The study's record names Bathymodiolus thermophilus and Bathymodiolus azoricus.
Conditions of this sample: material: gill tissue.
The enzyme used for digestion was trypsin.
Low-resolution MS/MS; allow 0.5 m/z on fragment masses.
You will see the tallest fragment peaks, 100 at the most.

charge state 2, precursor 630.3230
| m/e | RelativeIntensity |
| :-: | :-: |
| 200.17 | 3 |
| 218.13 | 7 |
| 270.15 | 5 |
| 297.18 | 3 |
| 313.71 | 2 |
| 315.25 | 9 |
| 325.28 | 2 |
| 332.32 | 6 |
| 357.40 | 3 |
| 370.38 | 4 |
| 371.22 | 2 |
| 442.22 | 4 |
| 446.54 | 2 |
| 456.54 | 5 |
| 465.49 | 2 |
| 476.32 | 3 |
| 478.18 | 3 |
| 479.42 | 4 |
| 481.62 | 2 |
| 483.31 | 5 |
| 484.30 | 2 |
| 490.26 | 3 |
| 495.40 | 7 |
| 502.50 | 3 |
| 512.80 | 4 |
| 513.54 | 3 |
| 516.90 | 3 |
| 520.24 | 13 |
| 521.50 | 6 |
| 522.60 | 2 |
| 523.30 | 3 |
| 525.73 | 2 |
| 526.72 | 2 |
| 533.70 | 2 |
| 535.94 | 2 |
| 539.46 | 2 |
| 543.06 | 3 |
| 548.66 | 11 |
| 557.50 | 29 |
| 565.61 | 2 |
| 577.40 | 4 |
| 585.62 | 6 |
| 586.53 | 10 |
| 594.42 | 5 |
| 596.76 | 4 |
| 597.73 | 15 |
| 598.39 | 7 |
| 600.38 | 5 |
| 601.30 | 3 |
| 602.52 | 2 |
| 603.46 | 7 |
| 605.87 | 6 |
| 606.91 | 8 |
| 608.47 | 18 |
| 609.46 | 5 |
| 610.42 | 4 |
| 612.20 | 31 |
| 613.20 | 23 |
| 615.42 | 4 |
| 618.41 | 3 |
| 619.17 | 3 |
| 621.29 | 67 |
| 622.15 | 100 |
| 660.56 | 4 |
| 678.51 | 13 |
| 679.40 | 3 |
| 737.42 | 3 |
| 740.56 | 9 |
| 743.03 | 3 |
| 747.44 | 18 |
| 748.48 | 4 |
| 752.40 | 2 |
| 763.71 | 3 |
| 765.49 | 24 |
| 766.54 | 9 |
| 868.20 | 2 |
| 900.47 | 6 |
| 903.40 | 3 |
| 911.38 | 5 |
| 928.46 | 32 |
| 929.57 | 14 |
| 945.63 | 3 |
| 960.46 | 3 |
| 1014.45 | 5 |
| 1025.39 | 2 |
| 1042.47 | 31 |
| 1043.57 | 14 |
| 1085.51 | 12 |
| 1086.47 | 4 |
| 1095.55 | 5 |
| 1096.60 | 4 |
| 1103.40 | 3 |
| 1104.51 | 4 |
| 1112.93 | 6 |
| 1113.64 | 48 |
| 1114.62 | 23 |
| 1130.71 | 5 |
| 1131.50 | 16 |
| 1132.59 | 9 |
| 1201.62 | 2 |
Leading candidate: RVTYTGSYNAK - 0.99
PTMs: none | Chemical formula: C55H86N16O18 | Precursor error: +0.7 ppm | Explained intensity: 39% | Backbone bonds with an ion: 7 of 10 | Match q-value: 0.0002 | Precursor neutral mass: 1258.631 Da | Stretches of unproven order: R1-T3, T5-G6
Fragment assignments:
- b10, 1113.64
- b8, 928.46
- b9, 1042.47
- b10(2+), 557.50
- b7, 765.49
- b10 iso1, 1114.62
- b7-H2O, 747.44
- b8 iso1, 929.57
- b9 iso1, 1043.57
- b6, 678.51
- b4, 520.24
- y10-H2O or a10, 1085.51
- y3-NH3, 315.25
- b7 iso1, 766.54
- y7, 740.56
- y4, 495.40
- b5-H2O, 603.46
- y2, 218.13
- y3, 332.32
- b8-NH3, 911.38
- b10-H2O, 1095.55
- b3, 357.40
- y8, 903.40
- b6 iso1, 679.40
- y2-H2O, 200.17